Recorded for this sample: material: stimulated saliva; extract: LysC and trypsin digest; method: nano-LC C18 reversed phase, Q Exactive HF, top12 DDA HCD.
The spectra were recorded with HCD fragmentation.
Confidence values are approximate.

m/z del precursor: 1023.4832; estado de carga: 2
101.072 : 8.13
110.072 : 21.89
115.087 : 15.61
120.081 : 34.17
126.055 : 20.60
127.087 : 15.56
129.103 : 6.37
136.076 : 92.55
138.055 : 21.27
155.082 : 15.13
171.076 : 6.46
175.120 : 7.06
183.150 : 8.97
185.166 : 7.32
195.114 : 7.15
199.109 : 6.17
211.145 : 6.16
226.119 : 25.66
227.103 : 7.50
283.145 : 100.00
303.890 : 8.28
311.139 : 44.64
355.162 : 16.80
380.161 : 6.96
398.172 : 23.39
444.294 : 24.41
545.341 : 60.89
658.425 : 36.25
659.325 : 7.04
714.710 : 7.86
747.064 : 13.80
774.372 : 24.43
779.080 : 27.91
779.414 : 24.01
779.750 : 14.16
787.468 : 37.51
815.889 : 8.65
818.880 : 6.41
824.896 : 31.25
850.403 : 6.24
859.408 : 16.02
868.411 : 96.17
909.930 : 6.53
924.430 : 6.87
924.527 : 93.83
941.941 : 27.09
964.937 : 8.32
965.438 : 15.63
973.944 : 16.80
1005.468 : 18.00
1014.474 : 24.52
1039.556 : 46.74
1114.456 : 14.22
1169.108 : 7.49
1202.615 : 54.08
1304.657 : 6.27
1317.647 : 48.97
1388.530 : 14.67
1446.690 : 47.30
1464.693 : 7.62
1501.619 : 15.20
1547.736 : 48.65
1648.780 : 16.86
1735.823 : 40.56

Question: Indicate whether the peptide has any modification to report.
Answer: No, none to report.

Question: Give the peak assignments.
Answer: [(444.294, "y4"), (545.341, "y5 +T"), (658.425, "y6 +I"), (787.468, "y7 +E"), (924.527, "y8 +H"), (1039.556, "y9 +D"), (1202.615, "y10 +Y"), (1317.647, "y11 +D"), (659.325, "y11^2+"), (1446.690, "y12 +E"), (1547.736, "y13 +T"), (774.372, "y13^2+"), (1648.780, "y14 +T"), (824.896, "y14^2+"), (1735.823, "y15 +S"), (868.411, "y15^2+"), (941.941, "y16^2+ +F"), (311.139, "b2 +YF"), (398.172, "b3 +S"), (1388.530, "b11"), (1501.619, "b12 +I"), (964.937, "b16^2+"), (815.889, "y14-H2O^2+"), (859.408, "y15-H2O^2+"), (380.161, "b3-H2O"), (283.145, "a2"), (1014.474, "precursor-H2O^2+"), (110.072, "imm. H"), (120.081, "imm. F"), (136.076, "imm. Y"), (965.438, "b16^2+ isotope")]

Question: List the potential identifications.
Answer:
1) YFSTTEDYDHEITGLRV (confidence 99%)

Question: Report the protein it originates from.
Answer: Pancreatic adenocarcinoma up-regulated factor (ZG16B, Q96DA0), residues 27 to 43.

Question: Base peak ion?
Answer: Assignment for m/z 283.145: a2, i.e. the first 2 residues (YF), charge 1+, minus CO.

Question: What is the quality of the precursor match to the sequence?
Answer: By calculation the m/z is 1023.4762, which means an error of +6.9 ppm.